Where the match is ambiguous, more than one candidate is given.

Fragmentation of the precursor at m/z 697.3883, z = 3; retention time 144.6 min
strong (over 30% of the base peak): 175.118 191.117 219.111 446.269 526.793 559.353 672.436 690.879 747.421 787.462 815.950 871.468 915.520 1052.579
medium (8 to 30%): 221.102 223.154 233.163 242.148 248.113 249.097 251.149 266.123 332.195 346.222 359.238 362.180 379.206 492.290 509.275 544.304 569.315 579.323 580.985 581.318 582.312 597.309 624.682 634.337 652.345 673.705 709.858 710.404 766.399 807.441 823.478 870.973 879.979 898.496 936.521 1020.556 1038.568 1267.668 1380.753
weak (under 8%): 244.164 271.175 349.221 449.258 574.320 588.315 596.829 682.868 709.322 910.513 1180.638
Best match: AFLQHILSQHQDLLSAIR (0.99)
Mods: none; Chemical formula: C94H152N28O26; Monoisotopic mass: 2089.1433 Da; Mass error: -0.1 ppm; Share of listed intensity explained: 86%; Bond coverage: 16 of 17; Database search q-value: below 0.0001; Observed mass: 2089.143 Da
Labelled peaks: y1 +R 175.118 | y3 +AI 359.238 | y4 +S 446.269 | y5 +L 559.353 | y6 +L 672.436 | y7 +D 787.462 | y8 +Q 915.520 | y9 +H 1052.579 | y9^2 526.793 | y10 +Q 1180.638 | y11 +S 1267.668 | y11^2 634.337 | y12 +L 1380.753 | y12^2 690.879 | y13^2 +I 747.421 | y14^2 +H 815.950 | y15^2 +Q 879.979 | y16^2 +L 936.521 | y16^3 624.682 | y17^3 +F 673.705 | b2 +AF 219.111 | b3 +L 332.195 | b5 +QH 597.309 | b7 +IL 823.478 | b8 +S 910.513 | b9 +Q 1038.568 | b10^2 +H 588.315 | b11^2 +Q 652.345 | b12^2 +D 709.858 | b13^2 +L 766.399 | y2-17 271.175 | y8-17 898.496 | y8-18^2 449.258 | y10-17^2 582.312 | y14-17^2 807.441 | y15-18^2 870.973 | y15-17^2 871.468 | b9-18 1020.556 | a2 191.117 | a5 569.315 | int. HI-28 223.154 | int. LQ 242.148 | int. HI 251.149 | int. QH 266.123 | int. LQH 379.206 | int. LQHI 492.290

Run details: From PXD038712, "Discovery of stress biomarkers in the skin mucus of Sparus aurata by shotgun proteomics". Sample: Sparus aurata. Recorded for this sample: material: skin mucus; treatment: hypoxia. The digest was prepared with trypsin. Mass spectrometer: Q Exactive.